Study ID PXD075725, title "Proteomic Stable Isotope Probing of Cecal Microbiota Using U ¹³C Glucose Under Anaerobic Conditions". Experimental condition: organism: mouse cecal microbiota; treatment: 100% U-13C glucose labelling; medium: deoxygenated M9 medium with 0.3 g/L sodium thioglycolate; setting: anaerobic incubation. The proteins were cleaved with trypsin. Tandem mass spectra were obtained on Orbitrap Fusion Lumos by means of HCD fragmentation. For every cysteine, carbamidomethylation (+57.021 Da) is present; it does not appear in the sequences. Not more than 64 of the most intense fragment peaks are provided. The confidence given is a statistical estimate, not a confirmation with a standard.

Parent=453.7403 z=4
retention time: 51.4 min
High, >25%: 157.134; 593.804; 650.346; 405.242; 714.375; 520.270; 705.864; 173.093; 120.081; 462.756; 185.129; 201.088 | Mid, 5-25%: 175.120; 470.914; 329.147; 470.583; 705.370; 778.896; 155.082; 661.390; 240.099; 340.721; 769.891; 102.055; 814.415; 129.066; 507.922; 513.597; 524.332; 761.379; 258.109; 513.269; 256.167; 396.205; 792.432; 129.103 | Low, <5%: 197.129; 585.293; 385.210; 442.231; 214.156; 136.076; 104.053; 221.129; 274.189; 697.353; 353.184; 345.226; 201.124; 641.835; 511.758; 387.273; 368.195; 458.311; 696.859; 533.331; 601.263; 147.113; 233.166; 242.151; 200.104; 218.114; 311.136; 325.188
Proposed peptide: ALAEQLFDDERHIVR, probability 99%
Modifications: none
Chemical formula: C79H126N24O25
Error: -0.3 ppm
Cleavages seen: 13 of 14
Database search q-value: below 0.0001
Residues the ladder does not order: A1-L2
Fragment matches:
ion	m/z
y1	175.120
y2	274.189
y3	387.273
y4	524.332
y5++	340.721
y6++	405.242
y7++	462.756
y8++	520.270
y9++	593.804
y9+++	396.205
y10++	650.346
y11++	714.375
y12++	778.896
y13++	814.415
b2	185.129
b3	256.167
b4	385.210
b5	513.269
b13++	769.891
b13+++	513.597
y8-NH3++	511.758
y9-NH3++	585.293
y10-NH3++	641.835
y11-H2O++	705.370
y11-NH3++	705.864
b13-NH3++	761.379
a2	157.134
int AE-CO	173.093
int AE	201.088
int QL-CO	214.156
int EQ-H2O	240.099
int QL	242.151
int EQ	258.109
int AEQ-H2O	311.136
int AEQ	329.147
int LAEQ	442.231
E immonium	102.055
F immonium	120.081